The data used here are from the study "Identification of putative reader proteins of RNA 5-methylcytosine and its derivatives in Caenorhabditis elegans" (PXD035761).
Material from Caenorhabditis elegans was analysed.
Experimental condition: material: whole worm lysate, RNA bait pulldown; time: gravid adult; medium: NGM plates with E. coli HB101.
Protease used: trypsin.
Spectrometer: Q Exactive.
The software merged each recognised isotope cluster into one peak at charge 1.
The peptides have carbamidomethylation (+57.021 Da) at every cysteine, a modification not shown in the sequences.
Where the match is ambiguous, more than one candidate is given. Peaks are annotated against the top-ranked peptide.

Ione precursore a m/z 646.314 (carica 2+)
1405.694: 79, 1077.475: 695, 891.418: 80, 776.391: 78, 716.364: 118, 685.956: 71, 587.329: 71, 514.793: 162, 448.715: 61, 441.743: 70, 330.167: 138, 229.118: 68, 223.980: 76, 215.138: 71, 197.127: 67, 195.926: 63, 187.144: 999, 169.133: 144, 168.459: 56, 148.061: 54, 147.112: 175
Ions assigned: 147.112: y1 +K, 776.391: y6, 891.418: y7 +D, 1077.475: y9 +DA, 215.138: b2 +TL, 330.167: b3 +D, 197.127: b2-H2O, 187.144: a2, 229.118: int LD
Suggested sequence: TLDADIENCLK, 99%
Modifications: only the fixed ones
Molecular formula: C53H90N14O21S
Explained intensity: 70%
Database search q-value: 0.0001